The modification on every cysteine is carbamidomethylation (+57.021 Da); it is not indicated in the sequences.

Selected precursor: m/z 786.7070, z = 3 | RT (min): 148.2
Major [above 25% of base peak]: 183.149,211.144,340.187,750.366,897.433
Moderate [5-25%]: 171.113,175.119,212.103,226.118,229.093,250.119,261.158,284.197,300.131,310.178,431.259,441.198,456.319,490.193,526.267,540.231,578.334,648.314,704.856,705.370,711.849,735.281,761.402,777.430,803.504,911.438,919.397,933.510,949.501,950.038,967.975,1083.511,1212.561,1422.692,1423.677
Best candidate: NNAGYMTLAPLEWFPLDDYK (confidence 90%)
Modified residues: none; Formula: C110H156N24O32S; Calculated monoisotopic mass: 2357.1038 Da; Bond coverage: 9 of 19; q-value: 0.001; Precursor neutral mass: 2357.099 Da; Specificity: one end was not made by the enzyme
Fragment assignments: 183.149: internal PL-CO | 211.144: internal PL | 229.093: b2 | 300.131: b3 | 310.178: y2 | 340.187: internal PLE | 441.198: internal PLDD | 526.267: internal PLEW | 540.231: y4 | 711.849: y11²⁺ | 735.281: b7-NH3 | 750.366: y6 | 897.433: y7 | 911.438: y15-NH3²⁺ | 919.397: b9-NH3 | 1083.511: y8 | 1212.561: y9 | 1422.692: y11

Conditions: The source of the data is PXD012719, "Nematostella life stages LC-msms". Organism: Nematostella vectensis. Digestion of the proteins employed trypsin. The mass spectrometer used was Q Exactive, with HCD as the fragmentation method.